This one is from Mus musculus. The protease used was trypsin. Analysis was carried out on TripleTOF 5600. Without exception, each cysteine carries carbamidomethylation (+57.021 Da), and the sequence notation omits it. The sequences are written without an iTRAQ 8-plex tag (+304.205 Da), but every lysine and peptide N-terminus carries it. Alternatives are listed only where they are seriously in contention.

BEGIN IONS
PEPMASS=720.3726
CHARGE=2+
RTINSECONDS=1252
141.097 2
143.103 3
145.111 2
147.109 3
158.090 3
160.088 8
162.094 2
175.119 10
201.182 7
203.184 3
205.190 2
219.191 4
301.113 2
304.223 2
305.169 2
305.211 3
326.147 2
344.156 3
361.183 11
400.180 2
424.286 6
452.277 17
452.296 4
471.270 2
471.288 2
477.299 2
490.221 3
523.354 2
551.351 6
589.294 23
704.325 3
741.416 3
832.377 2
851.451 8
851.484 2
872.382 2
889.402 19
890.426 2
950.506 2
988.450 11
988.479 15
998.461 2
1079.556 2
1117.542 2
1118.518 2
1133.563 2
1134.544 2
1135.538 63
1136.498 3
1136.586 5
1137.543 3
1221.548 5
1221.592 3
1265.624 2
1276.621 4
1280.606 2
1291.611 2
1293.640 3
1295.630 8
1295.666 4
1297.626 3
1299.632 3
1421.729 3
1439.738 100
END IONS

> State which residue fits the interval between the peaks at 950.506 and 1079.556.
The gap comes to 129.050. The residue that fits is glutamate (E), residue mass 129.043.

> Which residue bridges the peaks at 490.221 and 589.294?
They sit 99.073 apart, and that matches valine (V) (residue mass 99.068).

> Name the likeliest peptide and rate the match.
FVGQDVEGER (prob. 0.99)

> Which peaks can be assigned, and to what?
y1-NH3 158.09
y1 175.12
internal GQD 301.11
tag ion 305.21
y3-NH3 344.16
y3 361.18
internal VGQD 400.18
a1 424.29
b1 452.28
y4 490.22
a2 523.35
b2 551.35
y5 589.29
y6 704.33
y7 832.38
b5 851.45
y8-NH3 872.38
y8 889.40
b6 950.51
y9 988.48
b7 1079.56
b8 1136.59
b9 1265.62
precursor 1439.74

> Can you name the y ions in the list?
y1, y3, y4, y5, y6, y7, y8 and y9.

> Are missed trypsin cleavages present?
Zero missed sites.

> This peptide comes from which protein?
CTP synthase 1 (Ctps1, P70698), residues 499 to 508.

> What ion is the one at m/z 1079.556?
For m/z 1079.556, the assignment is b7: the first 7 residues (FVGQDVE), charge 1+.